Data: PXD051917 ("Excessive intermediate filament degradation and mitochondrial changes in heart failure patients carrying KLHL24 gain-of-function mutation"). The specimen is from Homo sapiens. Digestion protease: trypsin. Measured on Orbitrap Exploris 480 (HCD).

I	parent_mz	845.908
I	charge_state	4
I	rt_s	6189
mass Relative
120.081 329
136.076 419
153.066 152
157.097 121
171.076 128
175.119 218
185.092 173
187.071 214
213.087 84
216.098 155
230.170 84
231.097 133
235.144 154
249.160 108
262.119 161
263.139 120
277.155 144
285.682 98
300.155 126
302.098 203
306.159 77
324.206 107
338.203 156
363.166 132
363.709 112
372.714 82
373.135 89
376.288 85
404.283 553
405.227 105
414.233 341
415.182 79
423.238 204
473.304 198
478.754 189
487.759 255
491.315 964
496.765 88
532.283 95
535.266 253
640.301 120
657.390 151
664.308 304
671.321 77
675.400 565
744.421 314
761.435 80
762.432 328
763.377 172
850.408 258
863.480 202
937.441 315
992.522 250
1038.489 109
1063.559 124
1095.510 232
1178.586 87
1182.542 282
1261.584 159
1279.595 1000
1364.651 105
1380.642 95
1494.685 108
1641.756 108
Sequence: [TMTpro]-VSPSSTEADGELYVFNTPSGTSSVETQMR, 0.99
Intensity explained: 82% | Bonds covered: 23 of 28 | From protein: GRB2-associated-binding protein 1 (GAB1, Q13480) | Protein's organism: Homo sapiens
What each peak is: 120.08: F immonium | 136.08: Y immonium | 157.10: int. SP-CO | 175.12: y1 | 185.09: int. SP | 187.07: int. AD | 213.09: int. TE-H2O | 216.10: int. NT | 231.10: int. TE | 235.14: int. YV-CO | 249.16: int. LY-CO | 262.12: int. FN | 263.14: int. YV | 277.16: int. LY | 300.16: int. GEL | 302.10: int. DGE | 306.16: y2 | 363.17: int. FNT | 373.14: int. EADG | 376.29: a1 | 404.28: b1 | 415.18: int. DGEL | 473.30: b2-H2O | 491.32: b2 | 535.27: y4 | 640.30: y12++ | 657.39: b4-H2O | 664.31: y5 | 675.40: b4 | 744.42: b5-H2O | 762.43: b5 | 763.38: y6 | 850.41: y7 | 863.48: b6 | 937.44: y8 | 992.52: b7 | 1038.49: y9 | 1063.56: b8 | 1095.51: y10 | 1178.59: b9 | 1182.54: y11 | 1261.58: y12-H2O | 1279.60: y12 | 1364.65: b11 | 1380.64: y13 | 1494.69: y14 | 1641.76: y15